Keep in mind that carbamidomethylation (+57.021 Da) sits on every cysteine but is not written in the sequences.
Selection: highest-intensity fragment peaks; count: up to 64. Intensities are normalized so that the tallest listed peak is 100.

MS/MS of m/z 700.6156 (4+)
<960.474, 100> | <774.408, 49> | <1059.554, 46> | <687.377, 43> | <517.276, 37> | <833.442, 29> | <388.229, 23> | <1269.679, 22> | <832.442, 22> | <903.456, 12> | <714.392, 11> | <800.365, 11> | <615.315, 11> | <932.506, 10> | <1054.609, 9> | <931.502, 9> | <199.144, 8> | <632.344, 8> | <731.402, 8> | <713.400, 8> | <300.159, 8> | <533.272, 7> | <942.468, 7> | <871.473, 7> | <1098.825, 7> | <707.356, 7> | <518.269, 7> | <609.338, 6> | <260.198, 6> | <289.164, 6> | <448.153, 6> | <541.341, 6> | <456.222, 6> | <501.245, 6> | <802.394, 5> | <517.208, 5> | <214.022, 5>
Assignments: 289.16 [y2], 388.23 [y3], 517.28 [y4], 687.38 [y6], 774.41 [y7], 903.46 [y8], 960.47 [y9], 1059.55 [y10], 1269.68 [y12], 199.14 [b2], 632.34 [b6], 731.40 [b7], 942.47 [y9-H2O], 615.32 [b6-NH3], 713.40 [b7-H2O], 714.39 [b7-NH3]
Possible peptides:
1. VVANTFVWTGGVQGNPLVGESGLEVNR (90%)
PTMs: none
Chemical formula: C124H195N35O39
Share of listed intensity explained: 69%
Cleavages seen: 12 of 26
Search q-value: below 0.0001
Source protein: NADH dehydrogenase-like protein YjlD (yjlD, P80861)
Stretches of unproven order: A3-F6, W8-N15, P16-L17, G22-L23, N26-R27

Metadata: The study's record names Escherichia coli and Bacillus subtilis subsp. subtilis 6051-HGW. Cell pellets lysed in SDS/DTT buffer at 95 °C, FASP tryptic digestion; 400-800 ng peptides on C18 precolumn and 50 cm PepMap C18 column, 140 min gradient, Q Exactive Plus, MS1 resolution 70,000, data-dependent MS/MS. Sample details: strain: ATCC 6051; material: cells; medium: Bacillus minimal medium with glucose; treatment: glucose-2-13C labeling; dose: 0% 13C2 glucose (natural abundance). The enzyme used for digestion was trypsin. Fragment spectra were generated by HCD and measured on Q Exactive Plus.